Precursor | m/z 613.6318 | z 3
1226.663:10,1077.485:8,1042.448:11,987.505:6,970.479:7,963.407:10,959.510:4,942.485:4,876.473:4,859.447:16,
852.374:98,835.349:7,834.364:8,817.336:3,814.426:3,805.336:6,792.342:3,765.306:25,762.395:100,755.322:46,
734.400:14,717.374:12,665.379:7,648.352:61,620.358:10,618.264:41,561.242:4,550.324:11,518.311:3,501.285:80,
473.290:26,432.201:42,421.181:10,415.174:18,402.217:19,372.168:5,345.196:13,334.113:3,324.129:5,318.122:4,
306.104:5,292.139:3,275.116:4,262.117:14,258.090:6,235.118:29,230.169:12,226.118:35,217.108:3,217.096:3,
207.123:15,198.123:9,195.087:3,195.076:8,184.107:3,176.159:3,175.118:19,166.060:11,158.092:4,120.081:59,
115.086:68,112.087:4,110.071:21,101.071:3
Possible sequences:
  (+229.16)-DGVFNPQPHGEPC(+57.02)R - 99%
Modifications: a TMT 6/10/11-plex tag on the N-terminus and carbamidomethylation on C13 | Chemical formula: C76[13C]4H120N23[15N]O24S | Calculated monoisotopic mass: 1837.8733 Da | Explained intensity: 80% | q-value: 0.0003 | Organism: Nematostella vectensis
Peaks accounted for:
101.071: immonium Q
110.071: immonium H
112.087: immonium R-NH3
120.081: immonium F
158.092: y1-NH3+
175.118: y1+
195.087: internal HG
198.123: internal PQ-CO
207.123: internal PH-CO
226.118: internal PQ
230.169: intact tag
235.118: internal PH
258.090: internal PC(+57.02)
262.117: internal FN
292.139: internal PHG
318.122: y2-NH3+
324.129: internal HGE
345.196: b1+
402.217: b2+
415.174: y3-NH3+
421.181: internal PHGE
432.201: y3+
473.290: a3+
501.285: b3+
561.242: y4+
618.264: y5+
620.358: a4+
648.352: b4+
734.400: a5+
755.322: y6+
762.395: b5+
834.364: y7-H2O+
835.349: y7-NH3+
852.374: y7+
859.447: b6+
959.510: a7+
963.407: y8-NH3+
970.479: b7-NH3+
987.505: b7+
1077.485: y9+

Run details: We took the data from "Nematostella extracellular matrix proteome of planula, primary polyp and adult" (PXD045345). The sample was sourced from Nematostella vectensis. The sample: material: decellularized mesoglea (extracellular matrix). The proteins had been digested by trypsin. Measurements were performed with Q Exactive as the instrument.